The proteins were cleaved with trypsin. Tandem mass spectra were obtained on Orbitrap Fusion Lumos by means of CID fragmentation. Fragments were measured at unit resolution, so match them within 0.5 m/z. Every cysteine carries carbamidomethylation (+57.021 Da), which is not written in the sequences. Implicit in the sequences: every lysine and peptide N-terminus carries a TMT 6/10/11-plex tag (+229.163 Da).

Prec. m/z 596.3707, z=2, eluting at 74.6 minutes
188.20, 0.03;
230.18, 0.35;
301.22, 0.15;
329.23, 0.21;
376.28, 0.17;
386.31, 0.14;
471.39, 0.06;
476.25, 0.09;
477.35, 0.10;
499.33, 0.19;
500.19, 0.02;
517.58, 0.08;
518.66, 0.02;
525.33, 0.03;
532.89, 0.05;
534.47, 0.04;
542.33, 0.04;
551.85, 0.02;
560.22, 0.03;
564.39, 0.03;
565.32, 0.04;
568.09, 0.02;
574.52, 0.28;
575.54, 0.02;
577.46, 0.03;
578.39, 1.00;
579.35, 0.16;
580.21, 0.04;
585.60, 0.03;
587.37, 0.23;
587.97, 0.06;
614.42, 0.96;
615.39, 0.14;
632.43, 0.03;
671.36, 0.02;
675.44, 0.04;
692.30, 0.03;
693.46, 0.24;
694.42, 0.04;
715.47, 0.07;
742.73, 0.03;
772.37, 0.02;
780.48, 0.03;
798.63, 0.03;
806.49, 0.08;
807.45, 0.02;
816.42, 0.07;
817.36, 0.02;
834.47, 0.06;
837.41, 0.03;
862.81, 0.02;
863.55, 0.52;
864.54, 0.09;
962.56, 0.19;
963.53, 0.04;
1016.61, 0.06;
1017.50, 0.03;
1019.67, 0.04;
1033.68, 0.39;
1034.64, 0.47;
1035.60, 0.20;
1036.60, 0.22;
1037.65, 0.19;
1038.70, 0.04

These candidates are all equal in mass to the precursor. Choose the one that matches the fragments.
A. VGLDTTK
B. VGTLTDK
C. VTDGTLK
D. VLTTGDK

(A)
b and y ion matches: 12 for A, 6 for B, 4 for C and 4 for D.

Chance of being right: 0.99
Explained peaks:
376.28  y1 +K
477.35  y2 +T
578.39  y3 +T
693.46  y4 +D
806.49  y5 +L
863.55  y6 +G
329.23  b1 +V
386.31  b2 +G
499.33  b3 +L
614.42  b4 +D
715.47  b5 +T
816.42  b6 +T
675.44  y4-H2O
798.63  b6-H2O
301.22  a1
471.39  a3
587.37  precursor-H2O++
500.19  b3 M+1
579.35  y3 M+1
615.39  b4 M+1
694.42  y4 M+1
807.45  y5 M+1
817.36  b6 M+1
864.54  y6 M+1